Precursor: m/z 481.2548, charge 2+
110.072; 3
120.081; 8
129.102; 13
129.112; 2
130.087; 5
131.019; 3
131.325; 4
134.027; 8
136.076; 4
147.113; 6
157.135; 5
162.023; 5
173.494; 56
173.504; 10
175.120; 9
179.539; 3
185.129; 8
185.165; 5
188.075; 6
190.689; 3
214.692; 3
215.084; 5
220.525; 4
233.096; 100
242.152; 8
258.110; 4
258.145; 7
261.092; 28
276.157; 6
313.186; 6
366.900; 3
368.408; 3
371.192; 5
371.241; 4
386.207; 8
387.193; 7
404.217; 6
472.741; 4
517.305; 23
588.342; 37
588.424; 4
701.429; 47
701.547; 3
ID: C[+58.0055]VIALQEK
Est. probability: 99%
Modified residues: carboxymethylation on C1; Calculated mass: 960.4950 Da; Explained intensity: 68%; Bond coverage: 6 of 7; Source protein: Catenin alpha-1 (CTNNA1, P35221); Residues: 526-533; Organism: Homo sapiens
Explained peaks:
110.072; 3 = ?
120.081; 8 = ?
129.102; 13 = y1-H2O
129.112; 2 = ?
130.087; 5 = y1-NH3
131.019; 3 = ?
131.325; 4 = ?
134.027; 8 = a1
136.076; 4 = ?
147.113; 6 = y1
157.135; 5 = internal-IA-CO
162.023; 5 = ?
173.494; 56 = ?
173.504; 10 = ?
175.120; 9 = ?
179.539; 3 = ?
185.129; 8 = internal-IA
185.165; 5 = ?
188.075; 6 = ?
190.689; 3 = ?
214.692; 3 = ?
215.084; 5 = ?
220.525; 4 = ?
233.096; 100 = a2
242.152; 8 = internal-LQ
258.110; 4 = internal-QE
258.145; 7 = y2-H2O
261.092; 28 = b2
276.157; 6 = y2
313.186; 6 = ?
366.900; 3 = ?
368.408; 3 = ?
371.192; 5 = internal-LQE
371.241; 4 = ?
386.207; 8 = y3-H2O
387.193; 7 = y3-NH3
404.217; 6 = y3
472.741; 4 = p-NH3++
517.305; 23 = y4
588.342; 37 = y5
588.424; 4 = ?
701.429; 47 = y6
701.547; 3 = ?

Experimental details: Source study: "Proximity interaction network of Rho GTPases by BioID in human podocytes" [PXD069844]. Sampled organism(s): Homo sapiens. Conditions of this sample: material: immortalized podocytes, streptavidin pulldown; treatment: BioID bait Rac1; genotype: nucleotide-free mutant. Digestion was done with trypsin. Instrument used: Orbitrap Fusion.